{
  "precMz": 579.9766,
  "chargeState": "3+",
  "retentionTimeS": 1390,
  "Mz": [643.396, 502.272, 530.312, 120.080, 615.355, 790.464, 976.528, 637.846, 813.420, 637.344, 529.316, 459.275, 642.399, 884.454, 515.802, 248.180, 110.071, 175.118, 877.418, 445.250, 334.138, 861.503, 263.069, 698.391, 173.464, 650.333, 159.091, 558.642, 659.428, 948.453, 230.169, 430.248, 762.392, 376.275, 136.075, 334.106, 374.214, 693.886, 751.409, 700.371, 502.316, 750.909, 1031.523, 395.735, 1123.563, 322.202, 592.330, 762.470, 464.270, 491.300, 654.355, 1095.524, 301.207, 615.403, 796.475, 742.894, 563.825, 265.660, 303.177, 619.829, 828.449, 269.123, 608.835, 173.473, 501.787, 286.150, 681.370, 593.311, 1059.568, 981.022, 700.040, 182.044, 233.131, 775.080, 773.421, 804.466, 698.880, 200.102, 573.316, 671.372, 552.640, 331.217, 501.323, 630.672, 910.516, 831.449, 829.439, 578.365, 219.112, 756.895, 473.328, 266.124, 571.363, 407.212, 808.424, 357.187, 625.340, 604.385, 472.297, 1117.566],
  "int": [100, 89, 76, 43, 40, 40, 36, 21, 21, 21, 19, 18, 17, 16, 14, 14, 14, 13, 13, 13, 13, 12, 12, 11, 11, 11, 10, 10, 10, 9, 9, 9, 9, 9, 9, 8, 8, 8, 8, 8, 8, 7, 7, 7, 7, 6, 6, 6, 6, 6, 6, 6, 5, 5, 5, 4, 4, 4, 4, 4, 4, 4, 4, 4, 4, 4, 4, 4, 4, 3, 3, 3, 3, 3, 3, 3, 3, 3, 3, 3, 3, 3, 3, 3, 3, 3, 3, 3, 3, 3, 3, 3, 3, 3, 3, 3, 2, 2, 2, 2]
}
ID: [TMT6plex]-TQALFADM[Oxidation]LGAAQR - almost certain
Modified residues: a TMT 6/10/11-plex tag on the N-terminus and oxidation on M8 | Elemental formula: C72[13C]4H125N20[15N]O23S | Calculated mass: 1736.9082 Da | Error: -0.2 ppm | Intensity explained: 64% | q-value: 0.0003 | Source protein: PH domain-containing protein (CTHT_0043960, G0S8Z2) | Taxon: Chaetomium thermophilum | Precursor neutral mass: 1736.908 Da | Stretches of unproven order: none
Fragment assignments: imm F at 120.080, y1+ at 175.118, int QA at 200.102, int FA at 219.112, tag ion at 230.169, int DM[Oxidation] at 263.069, y2-NH3+ at 286.150, y2+ at 303.177, b1+ at 331.217, int ADM[Oxidation] at 334.106, int FAD at 334.138, y3-NH3+ at 357.187, y3+ at 374.214, y4+ at 445.250, b2+ at 459.275, y5+ at 502.272, a3+ at 502.316, b3+ at 530.312, precursor-CH4SO+++ at 558.642, y6+ at 615.355, a4+ at 615.403, b4+ at 643.396, y7-CH4SO+ at 698.391, y7+ at 762.392, a5+ at 762.470, b5+ at 790.464, y8-CH4SO+ at 813.420, b6+ at 861.503, y8+ at 877.418, y9-CH4SO+ at 884.454, y9+ at 948.453, b7+ at 976.528, y10-CH4SO+ at 1031.523, b8-CH4SO+ at 1059.568, y10+ at 1095.524, b8+ at 1123.563

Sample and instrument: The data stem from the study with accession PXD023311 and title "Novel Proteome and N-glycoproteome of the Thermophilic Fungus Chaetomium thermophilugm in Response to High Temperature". Sampled organism(s): Thermochaetoides thermophila. Experimental condition: strain: CGMCC 3.17990; material: mycelium; medium: CCM medium; time: 3 days growth; temperature: 30, 50 and 55 °C mixed in one TMT set; fraction: 4. The peptides result from digestion with trypsin. Instrument used: Q Exactive Plus. Fragmentation used: HCD.